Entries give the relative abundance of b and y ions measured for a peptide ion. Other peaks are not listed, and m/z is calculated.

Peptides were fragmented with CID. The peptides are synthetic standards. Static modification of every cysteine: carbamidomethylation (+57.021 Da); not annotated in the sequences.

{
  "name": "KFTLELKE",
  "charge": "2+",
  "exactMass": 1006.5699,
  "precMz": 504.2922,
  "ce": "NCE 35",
  "Mz": [879.4822, 860.5240, 732.4138, 631.3661, 619.3450, 518.2820, 490.3024, 440.2448, 430.7657, 389.2395, 377.2183, 276.1707, 259.6447, 148.0604],
  "abundance": [679, 260, 999, 80, 360, 70, 60, 190, 80, 430, 30, 230, 10, 40],
  "ann": ["y7", "b7", "y6", "y5", "b5", "y4", "b4", "y7++", "b7++", "y3", "b3", "b2", "y4++", "y1"]
}

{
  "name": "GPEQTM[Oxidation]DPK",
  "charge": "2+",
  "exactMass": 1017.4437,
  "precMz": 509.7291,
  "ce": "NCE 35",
  "Mz": [872.3455, 864.3768, 775.2927, 735.3342, 660.2657, 607.2756, 481.2184, 432.6920, 412.1827, 359.1925, 284.1241, 244.1656, 155.0815, 147.1128],
  "abundance": [30, 81, 999, 141, 30, 222, 101, 30, 71, 81, 71, 757, 30, 20],
  "ann": ["b8", "y7", "b7", "y6", "b6", "y5", "y8++", "y7++", "b4", "y3", "b3", "y2", "b2", "y1"]
}

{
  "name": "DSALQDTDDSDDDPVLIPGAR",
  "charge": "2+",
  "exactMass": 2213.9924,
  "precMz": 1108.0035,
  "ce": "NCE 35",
  "Mz": [1815.7767, 1702.6926, 1700.7610, 1589.6085, 1585.7340, 1490.5402, 1484.6864, 1393.4874, 1369.6594, 1278.4604, 1254.6324, 1167.6005, 1163.4335, 1052.5735, 1050.4900, 1048.4065, 1006.9740, 961.3745, 937.5466, 914.9134, 850.8841, 846.3476, 822.5196, 793.3707, 742.8468, 731.3206, 725.4669, 630.2729, 627.8199, 626.3984, 526.7904, 515.2460, 513.3143, 400.2303],
  "abundance": [999, 262, 65, 180, 49, 16, 65, 229, 295, 98, 65, 65, 65, 82, 82, 115, 115, 246, 164, 82, 49, 82, 164, 49, 33, 49, 49, 65, 16, 197, 33, 33, 311, 934],
  "ann": ["b17", "b16", "y16", "b15", "y15", "b14", "y14", "b13", "y13", "b12", "y12", "y11", "b11", "y10", "y20++", "b10", "y19++", "b9", "y9", "y17++", "y16++", "b8", "y8", "y15++", "y14++", "b7", "y7", "b6", "y12++", "y6", "y10++", "b5", "y5", "y4"]
}

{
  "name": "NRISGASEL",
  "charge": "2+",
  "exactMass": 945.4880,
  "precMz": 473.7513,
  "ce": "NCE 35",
  "Mz": [815.4006, 686.3580, 676.3512, 599.3260, 563.2672, 528.2889, 419.2137, 416.7298, 408.2039, 384.2354, 348.1765, 343.6826, 300.1666, 271.1513, 261.1445],
  "abundance": [892, 354, 161, 709, 172, 54, 32, 43, 999, 236, 365, 54, 11, 140, 97],
  "ann": ["b8", "b7", "y7", "b6", "y6", "b5", "y4", "y8++", "b8++", "b3", "y3", "b7++", "b6++", "b2", "y2"]
}

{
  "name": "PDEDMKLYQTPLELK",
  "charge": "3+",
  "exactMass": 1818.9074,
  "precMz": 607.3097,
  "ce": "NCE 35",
  "Mz": [1221.5457, 1120.4979, 1104.6299, 992.4393, 991.5459, 861.9346, 837.4082, 829.3760, 828.4825, 804.4211, 780.8661, 739.8998, 716.2920, 700.4240, 682.3864, 659.8029, 616.8661, 611.2764, 599.3763, 588.1970, 560.7526, 552.8186, 502.3235, 496.7233, 457.1565, 415.1917, 389.2395, 358.6496, 350.7156, 342.1296, 300.1918, 260.1969, 213.0870, 195.1234],
  "abundance": [80, 50, 140, 160, 240, 809, 70, 200, 310, 999, 310, 380, 270, 460, 539, 20, 110, 20, 519, 529, 80, 60, 70, 160, 390, 100, 60, 10, 20, 150, 90, 390, 200, 20],
  "ann": ["b10", "b9", "y9", "b8", "y8", "y14++", "b14++", "b7", "y7", "y13++", "b13++", "y12++", "b6", "y6", "y11++", "b11++", "y10++", "b10++", "y5", "b5", "b9++", "y9++", "y4", "b8++", "b4", "b7++", "y3", "b6++", "y6++", "b3", "y5++", "y2", "b2", "y3++"]
}

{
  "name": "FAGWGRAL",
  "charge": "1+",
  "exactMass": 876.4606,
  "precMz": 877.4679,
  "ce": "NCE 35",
  "Mz": [746.3733, 730.3995, 675.3362, 659.3624, 602.3409, 519.2350, 462.2136, 416.2616, 359.2401, 276.1343],
  "abundance": [290, 80, 999, 170, 60, 80, 80, 60, 30, 30],
  "ann": ["b7", "y7", "b6", "y6", "y5", "b5", "b4", "y4", "y3", "b3"]
}

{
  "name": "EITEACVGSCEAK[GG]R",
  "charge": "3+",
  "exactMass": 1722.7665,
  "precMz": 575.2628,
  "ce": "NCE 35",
  "Mz": [1020.4891, 921.4207, 803.3604, 797.8693, 777.3672, 775.3347, 741.3272, 704.2920, 690.8033, 626.2820, 617.3365, 590.7635, 544.2613, 510.7482, 488.2939, 473.2242, 461.2140, 432.7032, 417.2568, 389.1872, 344.1816, 309.1719, 244.6506, 243.1339, 175.1190],
  "abundance": [21, 21, 11, 11, 21, 11, 355, 21, 451, 999, 43, 633, 54, 204, 236, 11, 547, 161, 21, 43, 11, 11, 21, 32, 11],
  "ann": ["y8", "y7", "b7", "y13++", "y5", "b13++", "y12++", "b6", "y11++", "y10++", "y4", "y9++", "b5", "y8++", "y3", "b4", "y7++", "y6++", "y2", "y5++", "b3", "y4++", "y3++", "b2", "y1"]
}

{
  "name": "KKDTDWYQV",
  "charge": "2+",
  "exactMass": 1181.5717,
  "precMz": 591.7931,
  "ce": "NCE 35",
  "Mz": [1065.5000, 1054.4840, 937.4414, 926.3890, 811.3621, 774.3781, 533.2536, 473.2718, 469.2243, 409.2082, 372.2242, 257.1972, 246.1448],
  "abundance": [40, 60, 420, 10, 20, 230, 999, 50, 80, 70, 50, 30, 80],
  "ann": ["b8", "y8", "b7", "y7", "y6", "b6", "b8++", "b4", "b7++", "y3", "b3", "b2", "y2"]
}

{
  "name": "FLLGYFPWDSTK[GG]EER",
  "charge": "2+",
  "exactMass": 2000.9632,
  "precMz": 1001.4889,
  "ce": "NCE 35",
  "Mz": [1741.8180, 1698.8163, 1628.7340, 1571.7125, 1569.7737, 1408.6492, 1261.5808, 1164.5280, 1139.5560, 978.4487, 927.9547, 871.4127, 863.4218, 814.8706, 786.3599, 776.3897, 741.3970, 704.8282, 675.3420, 631.2940, 594.3286, 582.7676, 433.2041, 431.2653],
  "abundance": [10, 10, 40, 40, 10, 310, 999, 40, 30, 70, 10, 150, 140, 80, 10, 20, 110, 90, 20, 120, 50, 50, 10, 10],
  "ann": ["y13", "b13", "y12", "y11", "b12", "y10", "y9", "y8", "b9", "y7", "y14++", "y13++", "y6", "y12++", "y11++", "y5", "b6", "y10++", "y4", "y9++", "b5", "y8++", "y3", "b4"]
}

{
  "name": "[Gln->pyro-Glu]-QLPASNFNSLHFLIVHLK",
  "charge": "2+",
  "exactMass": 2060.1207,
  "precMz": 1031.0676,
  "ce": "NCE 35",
  "Mz": [1915.0225, 1801.9385, 1739.9591, 1668.9220, 1664.8795, 1581.8900, 1565.8110, 1467.8470, 1452.7271, 1339.6429, 1320.7787, 1206.7357, 1192.5746, 1119.7037, 1055.5156, 1006.6196, 975.5516, 958.0149, 942.4316, 919.0096, 901.4728, 870.4832, 869.5607, 855.3995, 834.9647, 832.9434, 791.4487, 783.4092, 741.3566, 734.4272, 726.8671, 722.4923, 670.3251, 660.8929, 609.4083, 596.7909, 594.2882, 560.3555, 496.3242, 480.2453, 397.2558, 393.2133, 322.1761],
  "abundance": [10, 60, 20, 20, 400, 50, 360, 140, 260, 240, 230, 200, 230, 280, 30, 519, 130, 300, 160, 999, 679, 130, 290, 70, 120, 60, 90, 80, 190, 80, 50, 200, 20, 40, 150, 50, 30, 30, 220, 10, 170, 40, 40],
  "ann": ["b17", "b16", "y15", "y14", "b15", "y13", "b14", "y12", "b13", "b12", "y11", "y10", "b11", "y9", "b10", "y8", "y17++", "b17++", "b9", "y16++", "b16++", "y15++", "y7", "b8", "y14++", "b15++", "y13++", "b14++", "b7", "y12++", "b13++", "y6", "b12++", "y11++", "y5", "b11++", "b6", "y9++", "y4", "b5", "y3", "b4", "b3"]
}

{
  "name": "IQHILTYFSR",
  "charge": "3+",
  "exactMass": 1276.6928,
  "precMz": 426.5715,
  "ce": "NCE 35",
  "Mz": [869.4880, 786.4145, 706.4246, 673.3304, 605.3770, 582.8116, 572.2827, 518.7823, 508.7818, 492.2929, 435.2476, 409.2194, 393.7109, 379.2088, 353.7159, 337.1689, 303.1921, 262.1510, 242.1499, 175.1190],
  "abundance": [30, 20, 160, 549, 210, 80, 539, 110, 40, 290, 90, 999, 40, 140, 170, 230, 220, 250, 60, 20],
  "ann": ["b7", "y6", "b6", "y5", "b5", "y9++", "y4", "y8++", "b8++", "b4", "b7++", "y3", "y6++", "b3", "b6++", "y5++", "b5++", "y2", "b2", "y1"]
}

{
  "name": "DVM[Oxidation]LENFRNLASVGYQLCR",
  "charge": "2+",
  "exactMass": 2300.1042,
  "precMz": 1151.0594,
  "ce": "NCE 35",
  "Mz": [1093.5459, 1053.5146, 849.4307, 796.3770],
  "abundance": [999, 166, 500, 166],
  "ann": ["y18++", "y9", "y14++", "y6"]
}

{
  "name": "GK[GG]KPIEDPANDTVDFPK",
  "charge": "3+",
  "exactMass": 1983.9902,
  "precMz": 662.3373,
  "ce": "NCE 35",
  "Mz": [1279.6277, 1218.5637, 1103.5367, 1050.5579, 1006.4840, 979.5207, 964.4916, 935.4469, 919.9496, 882.4680, 871.4232, 843.4227, 821.4039, 797.8890, 779.3752, 767.4410, 740.3755, 730.8488, 706.3770, 690.8413, 674.3068, 640.3175, 638.3984, 609.7855, 605.3293, 582.8040, 552.2720, 525.7825, 525.3143, 506.2609, 503.7456, 490.2640, 468.2271, 441.7376, 428.2616, 411.2056, 391.2340, 384.2242, 319.7029, 303.1683, 300.1666, 263.1608, 253.6341, 244.1656, 214.6344, 196.1206],
  "abundance": [10, 20, 250, 120, 190, 20, 50, 709, 210, 759, 949, 240, 539, 569, 180, 300, 250, 160, 480, 230, 130, 659, 340, 420, 659, 599, 999, 709, 80, 390, 150, 220, 110, 360, 180, 70, 380, 110, 80, 70, 220, 40, 30, 240, 20, 10],
  "ann": ["b11", "y11", "y10", "b9", "y9", "b8", "y16++", "y8", "b16++", "b7", "b15++", "y15++", "y7", "b14++", "y14++", "b6", "b13++", "y13++", "y6", "b12++", "y12++", "b11++", "b5", "y11++", "y5", "b10++", "y10++", "b9++", "b4", "y4", "y9++", "b8++", "y8++", "b7++", "b3", "y7++", "y3", "b6++", "b5++", "y5++", "b2", "b4++", "y4++", "y2", "b3++", "y3++"]
}

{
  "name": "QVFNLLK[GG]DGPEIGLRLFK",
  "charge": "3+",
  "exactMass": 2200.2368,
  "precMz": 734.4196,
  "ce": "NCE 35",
  "Mz": [1244.6997, 1129.6729, 1072.6514, 1037.0964, 1028.0729, 987.5622, 975.5986, 957.5516, 954.5387, 914.0280, 897.9967, 857.0065, 846.5560, 819.9461, 800.4645, 763.4041, 743.9225, 734.8934, 733.4719, 715.4138, 678.3513, 676.4504, 622.8535, 613.8300, 602.3297, 565.3400, 563.3664, 536.8293, 489.2456, 488.3029, 479.2794, 423.7816, 407.2653, 375.2027, 367.2396, 294.1812, 228.1343],
  "abundance": [10, 50, 40, 30, 50, 270, 20, 20, 10, 320, 20, 150, 60, 20, 430, 20, 250, 10, 10, 60, 40, 40, 200, 40, 20, 999, 30, 100, 20, 20, 10, 40, 20, 30, 30, 20, 20],
  "ann": ["y11", "y10", "y9", "y17++", "b17++", "y16++", "y8", "b7", "b16++", "y15++", "b15++", "y14++", "y7", "b14++", "y13++", "b13++", "y12++", "b12++", "y6", "b6", "b11++", "y5", "y11++", "b10++", "b5", "y10++", "y4", "y9++", "b4", "y8++", "b7++", "y7++", "y3", "b3", "y6++", "y2", "b2"]
}